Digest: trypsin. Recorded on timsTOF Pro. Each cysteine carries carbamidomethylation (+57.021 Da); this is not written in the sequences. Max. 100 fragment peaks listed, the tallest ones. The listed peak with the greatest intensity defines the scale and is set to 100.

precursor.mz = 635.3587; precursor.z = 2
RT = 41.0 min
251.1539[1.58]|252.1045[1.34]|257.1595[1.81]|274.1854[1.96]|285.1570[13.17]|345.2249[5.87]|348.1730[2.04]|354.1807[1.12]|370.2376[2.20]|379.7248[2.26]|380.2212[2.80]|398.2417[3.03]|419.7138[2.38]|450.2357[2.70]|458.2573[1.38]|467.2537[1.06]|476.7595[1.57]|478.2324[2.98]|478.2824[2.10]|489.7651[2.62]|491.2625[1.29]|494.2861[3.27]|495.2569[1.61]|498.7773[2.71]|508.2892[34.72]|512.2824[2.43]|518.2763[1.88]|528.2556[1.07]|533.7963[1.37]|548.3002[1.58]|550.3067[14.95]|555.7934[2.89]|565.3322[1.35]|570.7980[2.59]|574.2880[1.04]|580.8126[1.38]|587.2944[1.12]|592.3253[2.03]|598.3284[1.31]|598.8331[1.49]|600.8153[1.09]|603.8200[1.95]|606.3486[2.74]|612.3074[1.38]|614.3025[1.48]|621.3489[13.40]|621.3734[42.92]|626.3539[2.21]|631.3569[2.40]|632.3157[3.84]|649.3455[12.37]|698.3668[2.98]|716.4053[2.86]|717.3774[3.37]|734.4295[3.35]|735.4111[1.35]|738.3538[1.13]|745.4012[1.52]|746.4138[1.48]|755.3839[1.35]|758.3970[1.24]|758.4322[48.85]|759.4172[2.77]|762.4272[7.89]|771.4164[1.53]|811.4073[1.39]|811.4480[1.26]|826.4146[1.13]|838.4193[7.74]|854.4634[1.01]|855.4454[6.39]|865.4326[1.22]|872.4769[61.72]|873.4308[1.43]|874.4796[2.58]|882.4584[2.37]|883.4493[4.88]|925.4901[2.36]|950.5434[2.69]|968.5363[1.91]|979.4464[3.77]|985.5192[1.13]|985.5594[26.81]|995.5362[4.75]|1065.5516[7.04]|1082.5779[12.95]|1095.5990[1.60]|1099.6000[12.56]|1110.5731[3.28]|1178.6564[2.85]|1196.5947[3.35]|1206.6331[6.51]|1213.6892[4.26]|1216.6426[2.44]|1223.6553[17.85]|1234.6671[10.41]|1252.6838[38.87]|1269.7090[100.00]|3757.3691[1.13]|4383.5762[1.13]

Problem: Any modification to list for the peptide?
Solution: None to report.

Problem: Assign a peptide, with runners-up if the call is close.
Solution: GLNLNHIYAVR
Confidence in the match: 99%
Competing matches: none

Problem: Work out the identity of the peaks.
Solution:
274.19: y2+
345.22: y3+
508.29: y4+
621.37: y5+
758.43: y6+
379.72: y6++
872.48: y7+
985.56: y8+
1099.60: y9+
550.31: y9++
285.16: b3+
398.24: b4+
512.28: b5+
649.35: b6+
762.43: b7+
925.49: b8+
1095.60: b10+
548.30: b10++
491.26: y4-NH3+
855.45: y7-NH3+
968.54: y8-NH3+
1082.58: y9-NH3+
598.33: y10-NH3++
495.26: b5-NH3+
632.32: b6-NH3+
745.40: b7-NH3+
489.77: b9-H2O++
257.16: a3+
621.35: a6+
734.43: a7+
626.35: p-H2O++
1269.71: p+
528.26: internal NHIY
598.83: y10-NH3++ iso1

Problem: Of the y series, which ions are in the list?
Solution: y2, y3, y4, y5, y6, y7, y8 and y9.

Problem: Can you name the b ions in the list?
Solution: b3, b4, b5, b6, b7, b8 and b10.

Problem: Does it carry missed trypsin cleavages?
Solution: None.